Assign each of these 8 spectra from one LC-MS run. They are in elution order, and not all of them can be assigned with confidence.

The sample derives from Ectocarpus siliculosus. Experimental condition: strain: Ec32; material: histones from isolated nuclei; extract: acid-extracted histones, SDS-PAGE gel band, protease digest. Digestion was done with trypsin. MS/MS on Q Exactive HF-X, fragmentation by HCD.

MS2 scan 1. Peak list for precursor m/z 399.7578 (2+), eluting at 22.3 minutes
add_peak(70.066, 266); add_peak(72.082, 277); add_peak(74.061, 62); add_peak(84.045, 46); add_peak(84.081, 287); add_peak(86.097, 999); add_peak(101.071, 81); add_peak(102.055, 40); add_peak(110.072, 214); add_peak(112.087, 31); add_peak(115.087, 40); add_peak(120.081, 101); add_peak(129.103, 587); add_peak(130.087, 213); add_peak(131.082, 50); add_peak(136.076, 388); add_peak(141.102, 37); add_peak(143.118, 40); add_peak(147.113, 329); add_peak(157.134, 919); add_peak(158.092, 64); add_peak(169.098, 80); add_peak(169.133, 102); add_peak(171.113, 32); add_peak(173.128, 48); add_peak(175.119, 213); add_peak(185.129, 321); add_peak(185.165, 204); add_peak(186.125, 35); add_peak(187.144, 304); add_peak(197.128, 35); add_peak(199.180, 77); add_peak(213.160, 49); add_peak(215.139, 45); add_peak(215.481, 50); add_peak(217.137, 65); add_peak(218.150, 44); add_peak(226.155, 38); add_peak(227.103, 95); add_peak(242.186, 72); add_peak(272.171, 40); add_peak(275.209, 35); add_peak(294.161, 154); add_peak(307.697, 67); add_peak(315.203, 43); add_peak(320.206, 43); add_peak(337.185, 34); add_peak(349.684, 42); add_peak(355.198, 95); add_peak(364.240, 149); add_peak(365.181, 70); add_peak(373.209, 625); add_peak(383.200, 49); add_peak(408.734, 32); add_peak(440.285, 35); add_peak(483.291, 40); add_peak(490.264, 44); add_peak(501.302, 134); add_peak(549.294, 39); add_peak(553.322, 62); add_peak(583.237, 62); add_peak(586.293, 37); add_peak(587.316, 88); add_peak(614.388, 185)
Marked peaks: 147.113 [y1 +K], 373.209 [y3 +PE], 501.302 [y4 +K], 614.388 [y5 +L], 307.697 [y5^2], 364.240 [y6^2 +L], 185.129 [b2 +AL], 129.103 [y1-H2O], 130.087 [y1-NH3], 355.198 [y3-H2O], 483.291 [y4-H2O], 157.134 [a2], 226.155 [int KP], 227.103 [int PE], 242.186 [int LK], 70.066 [imm P], 84.045 [imm E-H2O], 84.081 [imm K-NH3], 86.097 [imm L/I], 102.055 [imm E]
Candidate sequences: {"ALLKPEK": "probable"}
PTMs: none; Calculated mass: 797.5011 Da; Precursor error: -0.1 ppm; Explained intensity: 60%; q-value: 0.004; Species: Ectocarpus siliculosus

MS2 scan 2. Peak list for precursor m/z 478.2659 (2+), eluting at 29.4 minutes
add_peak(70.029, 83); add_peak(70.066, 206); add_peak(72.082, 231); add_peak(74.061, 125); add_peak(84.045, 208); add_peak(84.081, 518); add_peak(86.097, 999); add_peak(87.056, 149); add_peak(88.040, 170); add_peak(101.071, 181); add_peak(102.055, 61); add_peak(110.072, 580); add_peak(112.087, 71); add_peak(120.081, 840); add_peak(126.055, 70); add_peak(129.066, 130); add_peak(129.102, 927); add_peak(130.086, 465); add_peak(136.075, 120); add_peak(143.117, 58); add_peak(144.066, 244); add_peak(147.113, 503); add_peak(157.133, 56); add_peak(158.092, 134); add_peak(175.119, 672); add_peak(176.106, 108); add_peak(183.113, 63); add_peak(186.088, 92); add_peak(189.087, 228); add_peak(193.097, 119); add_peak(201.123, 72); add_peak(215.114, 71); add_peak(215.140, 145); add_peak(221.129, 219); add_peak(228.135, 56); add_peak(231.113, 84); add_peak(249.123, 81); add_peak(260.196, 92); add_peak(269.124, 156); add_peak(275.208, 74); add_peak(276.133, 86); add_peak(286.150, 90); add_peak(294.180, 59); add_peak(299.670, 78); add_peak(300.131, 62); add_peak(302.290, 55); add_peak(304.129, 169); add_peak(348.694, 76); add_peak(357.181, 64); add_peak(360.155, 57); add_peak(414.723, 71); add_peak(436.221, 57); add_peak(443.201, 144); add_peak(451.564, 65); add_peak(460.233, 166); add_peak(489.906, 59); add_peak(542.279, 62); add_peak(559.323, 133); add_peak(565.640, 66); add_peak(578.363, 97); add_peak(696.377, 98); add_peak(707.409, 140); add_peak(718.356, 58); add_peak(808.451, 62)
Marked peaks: 147.113 [y1 +K], 275.208 [y2 +K], 578.363 [y5 +VGF], 707.409 [y6 +E], 808.451 [y7 +T], 249.123 [b2 +FT], 129.102 [y1-H2O], 130.086 [y1-NH3], 231.113 [b2-H2O], 360.155 [b3-H2O], 221.129 [a2], 72.082 [imm V], 74.061 [imm T], 84.045 [imm E-H2O], 84.081 [imm K-NH3], 102.055 [imm E], 120.081 [imm F]
Candidate sequences: {"FTEVGFKK": "probable"}
PTMs: none; Calculated mass: 954.5175 Da; Precursor error: -0.2 ppm; Explained intensity: 41%; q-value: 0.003; Species: Ectocarpus siliculosus

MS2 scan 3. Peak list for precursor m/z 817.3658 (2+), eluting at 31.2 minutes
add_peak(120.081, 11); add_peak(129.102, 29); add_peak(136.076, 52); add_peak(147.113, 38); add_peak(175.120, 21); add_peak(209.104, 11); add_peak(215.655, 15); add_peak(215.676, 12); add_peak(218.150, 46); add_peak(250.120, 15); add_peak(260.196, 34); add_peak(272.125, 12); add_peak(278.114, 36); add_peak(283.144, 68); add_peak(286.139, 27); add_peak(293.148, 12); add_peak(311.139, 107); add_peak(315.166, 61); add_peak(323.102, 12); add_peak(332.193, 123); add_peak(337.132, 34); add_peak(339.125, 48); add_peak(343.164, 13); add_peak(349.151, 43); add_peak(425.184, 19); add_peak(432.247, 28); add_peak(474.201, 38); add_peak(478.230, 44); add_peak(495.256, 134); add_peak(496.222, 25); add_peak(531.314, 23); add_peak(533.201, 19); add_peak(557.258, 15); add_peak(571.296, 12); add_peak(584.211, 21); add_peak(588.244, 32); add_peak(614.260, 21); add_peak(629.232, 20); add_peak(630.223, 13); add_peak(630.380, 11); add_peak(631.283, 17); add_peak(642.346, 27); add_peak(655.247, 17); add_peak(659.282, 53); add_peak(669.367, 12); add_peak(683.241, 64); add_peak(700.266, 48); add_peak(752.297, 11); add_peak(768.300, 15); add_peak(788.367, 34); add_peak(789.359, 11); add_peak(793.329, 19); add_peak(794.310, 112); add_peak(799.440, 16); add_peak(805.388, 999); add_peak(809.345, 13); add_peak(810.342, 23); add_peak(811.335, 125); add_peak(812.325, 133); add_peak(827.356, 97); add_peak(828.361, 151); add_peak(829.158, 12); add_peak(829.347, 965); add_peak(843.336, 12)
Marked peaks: -
Candidate sequences: unidentified

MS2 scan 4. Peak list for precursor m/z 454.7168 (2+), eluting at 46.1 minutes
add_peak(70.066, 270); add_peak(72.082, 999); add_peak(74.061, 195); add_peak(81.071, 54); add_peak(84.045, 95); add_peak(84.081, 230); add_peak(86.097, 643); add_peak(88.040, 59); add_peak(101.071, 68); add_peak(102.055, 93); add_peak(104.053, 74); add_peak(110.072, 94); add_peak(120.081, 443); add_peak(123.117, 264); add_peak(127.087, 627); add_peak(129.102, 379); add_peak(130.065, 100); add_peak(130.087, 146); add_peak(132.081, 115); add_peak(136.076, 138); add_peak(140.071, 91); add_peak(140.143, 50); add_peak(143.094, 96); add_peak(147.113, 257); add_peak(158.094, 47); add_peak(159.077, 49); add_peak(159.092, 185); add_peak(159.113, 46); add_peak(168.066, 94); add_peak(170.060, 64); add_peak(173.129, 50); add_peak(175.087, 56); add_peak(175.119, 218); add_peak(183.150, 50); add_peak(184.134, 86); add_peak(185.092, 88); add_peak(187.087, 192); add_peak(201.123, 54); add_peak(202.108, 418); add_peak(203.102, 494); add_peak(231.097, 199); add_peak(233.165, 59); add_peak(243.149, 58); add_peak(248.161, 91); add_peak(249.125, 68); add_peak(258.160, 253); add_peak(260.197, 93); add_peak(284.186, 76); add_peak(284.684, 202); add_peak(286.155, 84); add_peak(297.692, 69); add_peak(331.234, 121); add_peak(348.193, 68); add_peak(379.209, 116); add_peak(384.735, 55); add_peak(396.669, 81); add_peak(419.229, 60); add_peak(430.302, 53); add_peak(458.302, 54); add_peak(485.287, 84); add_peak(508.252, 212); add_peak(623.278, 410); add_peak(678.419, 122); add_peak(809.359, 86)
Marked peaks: 175.119 [y1 +R], 379.209 [y3 +GF], 508.252 [y4 +E], 623.278 [y5 +D], 809.359 [y6 +W], 286.155 [b2 +VW], 158.094 [y1-NH3], 396.669 [y6-NH3^2], 258.160 [a2], 72.082 [imm V], 84.045 [imm E-H2O], 88.040 [imm D], 102.055 [imm E], 120.081 [imm F], 159.092 [imm W]
Candidate sequences: {"VWDEGFR": "likely"}

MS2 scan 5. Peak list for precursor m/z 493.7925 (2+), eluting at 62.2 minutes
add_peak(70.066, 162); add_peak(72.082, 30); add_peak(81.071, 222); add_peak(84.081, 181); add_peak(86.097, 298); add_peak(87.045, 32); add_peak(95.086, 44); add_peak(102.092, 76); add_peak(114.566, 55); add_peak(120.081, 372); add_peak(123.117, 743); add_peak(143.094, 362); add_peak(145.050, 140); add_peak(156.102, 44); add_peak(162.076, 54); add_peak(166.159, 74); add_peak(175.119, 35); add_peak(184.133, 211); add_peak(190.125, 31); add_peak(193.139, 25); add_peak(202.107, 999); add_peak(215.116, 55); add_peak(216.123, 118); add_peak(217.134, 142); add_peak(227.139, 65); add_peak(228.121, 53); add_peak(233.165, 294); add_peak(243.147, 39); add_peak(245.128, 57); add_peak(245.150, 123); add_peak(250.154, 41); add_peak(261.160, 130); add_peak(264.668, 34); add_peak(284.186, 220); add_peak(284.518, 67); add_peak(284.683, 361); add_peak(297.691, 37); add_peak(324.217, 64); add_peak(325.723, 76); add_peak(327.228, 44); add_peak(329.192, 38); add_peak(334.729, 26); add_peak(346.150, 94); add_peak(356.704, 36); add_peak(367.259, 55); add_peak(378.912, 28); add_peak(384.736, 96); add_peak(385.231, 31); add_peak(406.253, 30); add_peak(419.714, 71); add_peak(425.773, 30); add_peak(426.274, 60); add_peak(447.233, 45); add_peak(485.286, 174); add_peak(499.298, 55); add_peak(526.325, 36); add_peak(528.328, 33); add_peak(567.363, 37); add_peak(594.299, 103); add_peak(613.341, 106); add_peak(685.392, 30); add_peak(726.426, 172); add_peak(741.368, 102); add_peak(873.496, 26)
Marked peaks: 175.119 [y1 +R], 499.298 [y5], 250.154 [y5^2], 613.341 [y6 +N], 726.426 [y7 +L], 873.496 [y8 +F], 261.160 [b2 +LF], 243.147 [b2-H2O], 233.165 [a2], 70.066 [imm P], 72.082 [imm V], 86.097 [imm L/I], 120.081 [imm F]
Candidate sequences: {"LFLNVPGAR": "likely"}

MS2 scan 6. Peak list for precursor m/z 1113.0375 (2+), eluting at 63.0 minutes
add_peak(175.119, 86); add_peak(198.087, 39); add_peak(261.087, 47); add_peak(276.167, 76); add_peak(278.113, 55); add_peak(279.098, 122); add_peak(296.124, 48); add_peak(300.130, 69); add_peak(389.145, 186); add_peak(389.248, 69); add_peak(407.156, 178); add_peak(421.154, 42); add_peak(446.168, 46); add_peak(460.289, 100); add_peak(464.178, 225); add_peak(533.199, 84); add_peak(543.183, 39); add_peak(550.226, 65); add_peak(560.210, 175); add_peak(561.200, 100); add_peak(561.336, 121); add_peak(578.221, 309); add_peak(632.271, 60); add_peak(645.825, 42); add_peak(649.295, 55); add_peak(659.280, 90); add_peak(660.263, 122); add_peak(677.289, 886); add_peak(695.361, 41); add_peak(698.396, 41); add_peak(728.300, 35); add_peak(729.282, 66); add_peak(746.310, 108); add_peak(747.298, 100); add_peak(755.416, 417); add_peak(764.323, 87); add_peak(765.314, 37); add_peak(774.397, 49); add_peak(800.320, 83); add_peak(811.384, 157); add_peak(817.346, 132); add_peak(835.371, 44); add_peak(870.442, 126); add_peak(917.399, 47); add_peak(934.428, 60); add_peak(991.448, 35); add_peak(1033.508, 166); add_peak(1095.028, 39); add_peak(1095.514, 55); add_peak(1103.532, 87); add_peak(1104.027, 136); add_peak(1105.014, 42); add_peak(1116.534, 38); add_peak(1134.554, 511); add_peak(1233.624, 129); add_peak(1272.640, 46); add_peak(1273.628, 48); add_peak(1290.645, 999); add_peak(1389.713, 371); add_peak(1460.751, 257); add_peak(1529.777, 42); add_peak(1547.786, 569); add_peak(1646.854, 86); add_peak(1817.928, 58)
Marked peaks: -
Candidate sequences: no reliable match

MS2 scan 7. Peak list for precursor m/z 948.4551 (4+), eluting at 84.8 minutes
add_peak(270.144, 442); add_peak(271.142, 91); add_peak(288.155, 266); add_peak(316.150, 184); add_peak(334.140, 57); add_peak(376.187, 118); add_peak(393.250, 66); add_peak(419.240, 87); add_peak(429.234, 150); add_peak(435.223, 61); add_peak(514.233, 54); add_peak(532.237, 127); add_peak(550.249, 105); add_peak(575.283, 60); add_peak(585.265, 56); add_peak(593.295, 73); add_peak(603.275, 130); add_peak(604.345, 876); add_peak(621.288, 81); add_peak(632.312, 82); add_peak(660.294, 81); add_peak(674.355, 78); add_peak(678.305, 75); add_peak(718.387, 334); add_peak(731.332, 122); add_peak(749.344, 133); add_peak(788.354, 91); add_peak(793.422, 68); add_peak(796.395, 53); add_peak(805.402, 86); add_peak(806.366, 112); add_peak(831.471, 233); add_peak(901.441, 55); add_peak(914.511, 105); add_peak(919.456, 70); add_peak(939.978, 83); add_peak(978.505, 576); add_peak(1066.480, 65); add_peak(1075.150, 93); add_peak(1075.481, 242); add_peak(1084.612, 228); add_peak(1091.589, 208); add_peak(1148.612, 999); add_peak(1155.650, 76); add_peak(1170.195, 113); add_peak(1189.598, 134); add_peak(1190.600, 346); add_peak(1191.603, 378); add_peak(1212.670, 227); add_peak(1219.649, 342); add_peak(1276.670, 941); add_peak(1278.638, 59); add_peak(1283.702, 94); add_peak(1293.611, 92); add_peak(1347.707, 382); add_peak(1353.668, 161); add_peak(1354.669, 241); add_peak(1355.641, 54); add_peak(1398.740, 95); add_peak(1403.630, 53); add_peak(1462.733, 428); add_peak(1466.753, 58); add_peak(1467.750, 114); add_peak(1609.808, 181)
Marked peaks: 532.237 [y5], 603.275 [y6 +A], 731.332 [y8 +GA], 514.233 [y5-H2O], 585.265 [y6-H2O], 1190.600 [y24-NH3^2]
Candidate sequences: {"DSC(cam)GETPLHIAAAAGDGHSVC(cam)TLLRRGASVGAADGQGR": "unlikely", "ALVGNLPYSAHENDIAEFFHQC(cam)GVNDVYLVQDR": "unlikely"}
Probably co-isolated: SSIFDAGAGIM(ox)LNPNFVK (2+), giving 288.155 [b3], 393.250 [y3], 435.223 [b4], 550.249 [b5], 604.345 [y5], 621.288 [b6], 678.305 [b7], 718.387 [y6], 749.344 [b8], 806.366 [b9], 831.471 [y7], 919.456 [b10], 978.505 [y8], 1066.480 [b11], 1091.589 [y9], 1148.612 [y10], 1219.649 [y11], 1276.670 [y12], 1293.611 [b13], 1347.707 [y13], 1462.733 [y14], 1609.808 [y15]

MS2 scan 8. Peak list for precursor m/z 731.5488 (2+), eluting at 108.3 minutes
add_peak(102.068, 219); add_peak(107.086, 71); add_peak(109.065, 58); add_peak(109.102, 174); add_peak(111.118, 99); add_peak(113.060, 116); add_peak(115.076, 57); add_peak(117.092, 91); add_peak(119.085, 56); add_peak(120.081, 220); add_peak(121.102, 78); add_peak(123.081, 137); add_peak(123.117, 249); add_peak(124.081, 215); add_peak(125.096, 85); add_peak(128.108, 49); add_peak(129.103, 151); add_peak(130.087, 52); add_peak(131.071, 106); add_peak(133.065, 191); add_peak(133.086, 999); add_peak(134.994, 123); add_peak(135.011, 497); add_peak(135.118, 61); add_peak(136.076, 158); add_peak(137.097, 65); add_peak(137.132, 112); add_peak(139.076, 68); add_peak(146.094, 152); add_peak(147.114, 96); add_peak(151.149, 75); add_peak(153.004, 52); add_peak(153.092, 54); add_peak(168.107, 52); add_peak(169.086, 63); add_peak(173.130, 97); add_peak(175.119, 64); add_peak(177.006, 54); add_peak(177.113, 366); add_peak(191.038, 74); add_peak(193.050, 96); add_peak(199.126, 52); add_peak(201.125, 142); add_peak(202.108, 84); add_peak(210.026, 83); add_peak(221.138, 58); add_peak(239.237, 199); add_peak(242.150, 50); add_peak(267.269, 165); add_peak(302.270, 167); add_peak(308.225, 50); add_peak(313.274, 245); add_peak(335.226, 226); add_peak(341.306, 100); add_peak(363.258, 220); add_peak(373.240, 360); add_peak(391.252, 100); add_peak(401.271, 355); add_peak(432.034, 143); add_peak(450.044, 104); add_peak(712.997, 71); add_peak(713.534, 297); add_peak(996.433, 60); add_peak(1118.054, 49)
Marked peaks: -
Candidate sequences: no peptide assigned